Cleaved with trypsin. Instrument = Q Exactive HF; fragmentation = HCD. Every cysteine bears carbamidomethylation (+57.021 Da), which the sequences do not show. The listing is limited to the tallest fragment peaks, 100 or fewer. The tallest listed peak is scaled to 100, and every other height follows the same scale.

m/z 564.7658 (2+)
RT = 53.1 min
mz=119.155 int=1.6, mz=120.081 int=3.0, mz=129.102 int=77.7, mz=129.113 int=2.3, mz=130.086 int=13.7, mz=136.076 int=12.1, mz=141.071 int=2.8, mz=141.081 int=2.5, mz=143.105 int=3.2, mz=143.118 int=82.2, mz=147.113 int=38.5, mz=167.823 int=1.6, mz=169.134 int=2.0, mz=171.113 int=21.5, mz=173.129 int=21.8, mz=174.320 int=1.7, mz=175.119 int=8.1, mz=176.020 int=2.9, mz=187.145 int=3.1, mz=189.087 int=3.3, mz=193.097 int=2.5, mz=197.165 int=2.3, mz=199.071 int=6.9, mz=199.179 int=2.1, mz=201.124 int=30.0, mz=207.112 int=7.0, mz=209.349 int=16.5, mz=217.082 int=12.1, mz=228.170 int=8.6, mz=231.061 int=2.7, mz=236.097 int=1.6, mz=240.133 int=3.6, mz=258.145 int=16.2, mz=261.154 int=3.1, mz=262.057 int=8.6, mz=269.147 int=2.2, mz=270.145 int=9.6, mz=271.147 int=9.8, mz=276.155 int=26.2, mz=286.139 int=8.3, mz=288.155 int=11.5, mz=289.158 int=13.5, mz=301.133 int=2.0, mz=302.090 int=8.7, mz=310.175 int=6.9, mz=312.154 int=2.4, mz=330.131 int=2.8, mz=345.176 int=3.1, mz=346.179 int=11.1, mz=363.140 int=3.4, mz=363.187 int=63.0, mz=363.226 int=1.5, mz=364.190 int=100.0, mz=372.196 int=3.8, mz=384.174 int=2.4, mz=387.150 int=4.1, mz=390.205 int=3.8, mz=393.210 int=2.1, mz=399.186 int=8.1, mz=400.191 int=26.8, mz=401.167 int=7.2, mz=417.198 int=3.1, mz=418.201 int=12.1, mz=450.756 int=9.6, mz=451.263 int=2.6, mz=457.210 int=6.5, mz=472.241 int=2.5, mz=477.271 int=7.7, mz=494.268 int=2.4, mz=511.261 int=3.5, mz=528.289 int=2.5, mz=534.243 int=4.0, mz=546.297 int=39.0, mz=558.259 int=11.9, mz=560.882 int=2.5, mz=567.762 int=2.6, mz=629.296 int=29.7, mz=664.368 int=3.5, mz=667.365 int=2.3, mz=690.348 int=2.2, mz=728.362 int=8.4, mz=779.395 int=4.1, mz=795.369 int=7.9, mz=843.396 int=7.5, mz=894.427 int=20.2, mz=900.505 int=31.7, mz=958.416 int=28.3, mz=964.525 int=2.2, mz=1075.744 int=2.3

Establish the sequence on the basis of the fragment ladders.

With a charge of 2+, the precursor at m/z 564.7658 amounts to 1127.517 Da as a neutral molecule.

y ladder, read from the C-terminal end, beginning with water plus a proton (19.018):
y1 147.113: +128.095 = K
y2 310.175: +163.062 = Y
y3 457.210: +147.035 = M(+15.99)
y4 558.259: +101.049 = T
y5 629.296: +71.037 = A
y6 728.362: +99.066 = V
y7 843.396: +115.034 = D
y8 958.416: +115.020 = D
Last y -> MH+ (whole peptide): 170.11 = a mass that would fit A + V, or G + L/I

Reading the b ions from the N-terminus, with a proton (1.007) as the start:
b2 171.113: +170.106 = a mass that would fit A + V, or G + L/I
b3 286.139: +115.026 = D
b4 401.167: +115.028 = D

Reading, N- to C-terminus: (170.106 Da)DDVATM[Oxidation]YK (unresolved stretches are given as masses).

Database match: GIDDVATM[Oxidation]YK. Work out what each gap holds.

170.106 Da is GI, whose residues add up to 170.106.
The peptide's calculated mass is 1127.517 Da.

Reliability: very high, 99%
Matched peaks: 129.102 y(1)-H2O | 130.086 y(1)-NH3 | 136.076 immonium Y | 143.118 a(2) | 147.113 y(1) | 171.113 b(2) | 258.145 a(3) | 286.139 b(3) | 310.175 y(2) | 330.131 DDV internal | 393.210 y(3)-CH4SO | 401.167 b(4) | 457.210 y(3) | 558.259 y(4) | 629.296 y(5) | 664.368 y(6)-CH4SO | 728.362 y(6) | 779.395 y(7)-CH4SO | 843.396 y(7) | 958.416 y(8)